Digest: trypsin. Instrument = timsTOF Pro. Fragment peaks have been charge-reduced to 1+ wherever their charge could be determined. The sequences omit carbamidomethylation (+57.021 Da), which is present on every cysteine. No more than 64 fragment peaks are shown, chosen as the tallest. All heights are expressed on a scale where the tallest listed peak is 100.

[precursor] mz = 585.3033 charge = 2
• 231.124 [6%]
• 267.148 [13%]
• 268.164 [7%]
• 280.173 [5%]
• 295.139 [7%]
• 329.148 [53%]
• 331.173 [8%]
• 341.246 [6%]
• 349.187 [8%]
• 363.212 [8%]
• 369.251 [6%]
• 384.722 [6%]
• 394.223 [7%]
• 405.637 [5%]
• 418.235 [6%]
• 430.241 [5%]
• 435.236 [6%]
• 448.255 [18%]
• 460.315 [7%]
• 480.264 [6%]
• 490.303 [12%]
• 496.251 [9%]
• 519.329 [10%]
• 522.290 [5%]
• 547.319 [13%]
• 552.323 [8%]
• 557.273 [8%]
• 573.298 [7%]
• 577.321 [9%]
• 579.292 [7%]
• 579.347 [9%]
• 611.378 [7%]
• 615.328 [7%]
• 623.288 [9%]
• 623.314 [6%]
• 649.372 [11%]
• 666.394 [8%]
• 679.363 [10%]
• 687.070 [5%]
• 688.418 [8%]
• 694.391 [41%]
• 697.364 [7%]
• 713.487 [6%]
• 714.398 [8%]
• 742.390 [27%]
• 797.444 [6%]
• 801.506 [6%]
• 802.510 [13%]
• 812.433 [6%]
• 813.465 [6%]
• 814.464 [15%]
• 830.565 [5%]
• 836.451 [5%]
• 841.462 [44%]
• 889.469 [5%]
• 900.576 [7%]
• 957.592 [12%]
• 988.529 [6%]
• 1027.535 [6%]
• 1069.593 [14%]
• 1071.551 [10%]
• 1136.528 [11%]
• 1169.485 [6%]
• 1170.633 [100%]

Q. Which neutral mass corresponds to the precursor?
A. 1168.592 Da. Working: subtract the proton mass 1.00728 from the m/z, then multiply by 2.

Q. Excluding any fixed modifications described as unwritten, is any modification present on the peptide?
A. The answer is no.

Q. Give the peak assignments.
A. 329.148 y2 +FY | 623.288 y4 +FF | 349.187 b3 +GKY | 448.255 b4 +V | 547.319 b5 +V | 694.391 b6 +F | 841.462 b7 +F | 988.529 b8 +F | 331.173 b3-18 | 430.241 b4-18 | 519.329 a5 | 666.394 a6 | 813.465 a7 | 490.303 KYVV internal

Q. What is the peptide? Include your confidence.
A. GKYVVFFFY
Conf.: almost certain

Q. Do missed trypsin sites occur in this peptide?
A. Uncut after K2; total 1.

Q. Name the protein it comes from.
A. Peroxiredoxin-1 (Prdx1, P35700), residues 36 to 44.

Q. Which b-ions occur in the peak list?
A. b3, b4, b5, b6, b7 and b8.